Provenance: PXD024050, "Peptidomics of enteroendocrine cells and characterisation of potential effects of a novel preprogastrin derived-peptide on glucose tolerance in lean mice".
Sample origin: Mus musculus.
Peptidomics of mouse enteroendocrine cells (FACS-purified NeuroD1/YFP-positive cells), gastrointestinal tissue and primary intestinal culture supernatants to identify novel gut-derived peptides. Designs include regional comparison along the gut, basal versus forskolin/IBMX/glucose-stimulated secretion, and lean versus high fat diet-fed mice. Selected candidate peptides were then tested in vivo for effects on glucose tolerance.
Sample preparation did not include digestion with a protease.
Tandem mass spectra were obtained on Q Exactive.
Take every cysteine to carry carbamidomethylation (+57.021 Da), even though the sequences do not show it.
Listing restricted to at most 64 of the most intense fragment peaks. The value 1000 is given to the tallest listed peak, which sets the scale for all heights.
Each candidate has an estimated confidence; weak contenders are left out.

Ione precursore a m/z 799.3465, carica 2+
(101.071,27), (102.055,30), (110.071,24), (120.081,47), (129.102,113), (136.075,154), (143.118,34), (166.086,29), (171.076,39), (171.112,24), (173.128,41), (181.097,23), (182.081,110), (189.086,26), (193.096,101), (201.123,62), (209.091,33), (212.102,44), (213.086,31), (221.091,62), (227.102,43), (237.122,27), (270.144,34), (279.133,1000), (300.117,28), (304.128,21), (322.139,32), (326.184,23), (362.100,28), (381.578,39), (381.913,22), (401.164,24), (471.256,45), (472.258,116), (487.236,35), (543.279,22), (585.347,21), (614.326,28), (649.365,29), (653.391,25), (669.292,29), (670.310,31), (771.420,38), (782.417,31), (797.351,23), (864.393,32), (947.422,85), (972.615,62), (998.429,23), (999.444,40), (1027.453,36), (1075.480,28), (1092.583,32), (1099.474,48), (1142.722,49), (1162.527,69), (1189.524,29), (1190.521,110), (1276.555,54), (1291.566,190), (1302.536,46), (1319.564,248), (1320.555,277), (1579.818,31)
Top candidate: GYTSNQGRYYEPY 0.99
Modifications: none
Elemental formula: C72H96N18O24
Calculated monoisotopic mass: 1596.6845 Da
Intensity explained: 60%
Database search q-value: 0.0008
Taxon: Mus musculus
Neutral mass: 1596.678 Da
Order taken from the database: G1-Y2, G7-R8
Peak annotations:
279.133  y2
1319.564  b11
1291.566  a11
136.075  Y immonium
1190.521  b10
182.081  y1
193.096  a2
947.422  y7
1162.527  a10
221.091  b2
1276.555  y10
1302.536  b11-NH3
227.102  internal EP
171.076  internal TS-H2O
1027.453  b9
209.091  internal EP-H2O
322.139  b3
864.393  b8
102.055  E immonium
1189.524  y9
1075.480  y8
101.071  Q immonium
189.086  internal TS
304.128  b3-H2O